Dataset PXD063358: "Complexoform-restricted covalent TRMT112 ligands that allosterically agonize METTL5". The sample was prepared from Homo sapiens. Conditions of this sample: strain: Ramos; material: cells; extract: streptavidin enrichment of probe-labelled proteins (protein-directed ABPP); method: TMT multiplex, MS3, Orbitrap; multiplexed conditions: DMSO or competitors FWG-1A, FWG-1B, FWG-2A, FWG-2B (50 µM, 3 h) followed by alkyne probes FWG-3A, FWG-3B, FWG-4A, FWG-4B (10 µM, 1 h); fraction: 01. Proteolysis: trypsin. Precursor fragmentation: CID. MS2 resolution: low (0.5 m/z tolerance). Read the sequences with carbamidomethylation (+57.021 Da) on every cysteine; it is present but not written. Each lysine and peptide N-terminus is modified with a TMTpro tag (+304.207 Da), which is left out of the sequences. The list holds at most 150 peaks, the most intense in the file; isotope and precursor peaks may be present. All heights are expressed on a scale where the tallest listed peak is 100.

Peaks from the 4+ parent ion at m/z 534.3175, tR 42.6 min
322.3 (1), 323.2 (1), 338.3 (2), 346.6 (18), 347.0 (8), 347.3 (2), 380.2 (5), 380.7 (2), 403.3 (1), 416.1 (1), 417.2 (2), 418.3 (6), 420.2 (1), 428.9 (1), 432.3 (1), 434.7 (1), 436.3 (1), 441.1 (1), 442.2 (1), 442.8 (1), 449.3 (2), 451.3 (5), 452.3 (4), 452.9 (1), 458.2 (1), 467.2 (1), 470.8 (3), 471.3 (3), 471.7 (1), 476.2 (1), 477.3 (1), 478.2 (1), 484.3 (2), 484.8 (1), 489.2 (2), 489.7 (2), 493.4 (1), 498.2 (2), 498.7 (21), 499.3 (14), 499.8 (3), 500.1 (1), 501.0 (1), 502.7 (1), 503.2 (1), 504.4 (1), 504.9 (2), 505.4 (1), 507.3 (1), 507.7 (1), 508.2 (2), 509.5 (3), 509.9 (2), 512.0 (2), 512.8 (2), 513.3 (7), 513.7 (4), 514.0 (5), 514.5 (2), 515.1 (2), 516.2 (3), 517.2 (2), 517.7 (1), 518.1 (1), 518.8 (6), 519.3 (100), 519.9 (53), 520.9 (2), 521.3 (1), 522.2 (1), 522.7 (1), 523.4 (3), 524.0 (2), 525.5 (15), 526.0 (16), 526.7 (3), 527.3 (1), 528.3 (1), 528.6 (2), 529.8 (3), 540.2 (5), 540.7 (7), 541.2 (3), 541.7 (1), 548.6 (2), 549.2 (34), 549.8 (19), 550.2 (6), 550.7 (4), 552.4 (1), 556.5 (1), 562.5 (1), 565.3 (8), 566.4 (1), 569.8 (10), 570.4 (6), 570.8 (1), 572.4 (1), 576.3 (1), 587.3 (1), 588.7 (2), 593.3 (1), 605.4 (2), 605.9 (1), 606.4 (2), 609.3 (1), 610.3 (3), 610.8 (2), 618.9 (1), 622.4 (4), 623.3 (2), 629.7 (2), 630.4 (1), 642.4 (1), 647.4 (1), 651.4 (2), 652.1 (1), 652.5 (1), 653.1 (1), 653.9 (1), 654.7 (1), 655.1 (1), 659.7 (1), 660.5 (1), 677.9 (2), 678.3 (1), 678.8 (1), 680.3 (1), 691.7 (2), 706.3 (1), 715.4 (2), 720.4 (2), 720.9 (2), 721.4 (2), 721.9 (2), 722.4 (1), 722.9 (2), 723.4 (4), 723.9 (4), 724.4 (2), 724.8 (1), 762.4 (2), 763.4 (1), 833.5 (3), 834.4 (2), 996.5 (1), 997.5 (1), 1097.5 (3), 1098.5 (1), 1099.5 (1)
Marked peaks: 451.3 y1 +K; 519.3 y4(2+) +PGK; 569.8 y5(2+) +T; 651.4 y6(2+) +Y; 418.3 b1 +I; 565.3 b2 +M(+15.99); 622.4 b3 +G; 833.5 b5 +PN; 498.7 b6(2+) +Y; 1097.5 b7 +T; 549.2 b7(2+); 566.4 b2 isotope; 623.3 b3 isotope; 834.4 b5 isotope; 1098.5 b7 isotope
Match: IM(+15.99)GPNYTPGKK
Estimated confidence: firm, 99%
Formula: C78[13C]21H163N17[15N]6O25S | Precursor mass error: -1.4 ppm | Neutral mass: 2133.241 Da